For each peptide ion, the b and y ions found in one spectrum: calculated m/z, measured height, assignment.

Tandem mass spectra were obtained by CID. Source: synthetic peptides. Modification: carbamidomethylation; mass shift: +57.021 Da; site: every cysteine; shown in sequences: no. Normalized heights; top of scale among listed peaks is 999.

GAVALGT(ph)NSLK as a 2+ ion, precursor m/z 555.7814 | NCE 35
228.134	150	b3
260.197	70	y2
299.171	250	b4
347.229	100	y3
406.699	10	y7++
412.255	619	b5
442.218	280	y8++
461.272	160	y4
469.277	100	b6
491.752	270	y9++
527.271	609	y10++
642.286	100	y5
650.291	40	b7
699.307	999	y6
764.334	40	b8
812.391	360	y7
851.366	90	b9
883.428	310	y8
964.450	290	b10
982.497	30	y9

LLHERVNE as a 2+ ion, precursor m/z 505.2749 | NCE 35
227.175	20	b2
262.103	20	y2
364.234	70	b3
374.727	10	b6++
392.191	999	y6++
431.748	100	b7++
448.733	110	y7++
493.277	20	b4
517.273	40	y4
646.315	140	y5
649.378	10	b5
748.446	40	b6
783.374	130	y6

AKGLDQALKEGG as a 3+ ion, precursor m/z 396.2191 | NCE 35
129.084	140	b3++
133.061	10	y2
185.626	40	b4++
200.139	80	b2
243.140	40	b5++
252.145	220	y5++
262.103	40	y3
287.663	170	y6++
307.169	290	b6++
342.687	450	b7++
351.693	80	y7++
370.245	50	b4
390.198	330	y4
409.206	70	y8++
463.277	30	b9++
485.272	240	b5
494.259	130	y10++
503.282	999	y5
527.798	30	b10++
556.309	130	b11++
558.306	20	y11++
574.320	400	y6
613.330	130	b6
684.367	110	b7

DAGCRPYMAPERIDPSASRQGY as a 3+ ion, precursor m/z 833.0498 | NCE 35
560.225	20	b5
625.318	40	y11++
681.331	10	y6
702.811	70	b12++
738.365	10	y13++
759.353	260	b13++
768.363	30	y7
773.884	20	y14++
816.867	519	b14++
865.416	999	y8
944.427	20	b17++
951.381	20	b8
969.462	120	y17++
980.443	20	y9
987.943	10	b18++
1022.418	50	b9
1093.527	10	y10
1248.514	30	b11
1249.628	20	y11

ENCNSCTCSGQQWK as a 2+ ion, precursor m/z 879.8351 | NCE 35
333.192	280	y2
404.123	60	b3
461.251	250	y3
589.309	110	y4
605.198	60	b5
621.255	50	y10++
646.331	599	y5
678.277	50	y11++
733.363	999	y6
758.292	669	y12++
765.229	80	b6
815.314	90	y13++
866.277	70	b7
893.393	699	y7
994.441	979	y8
1026.307	70	b8
1113.339	70	b9
1154.472	609	y9
1170.361	50	b10
1241.504	639	y10
1298.419	100	b11
1355.547	290	y11
1426.478	230	b12
1515.577	40	y12
1612.557	140	b13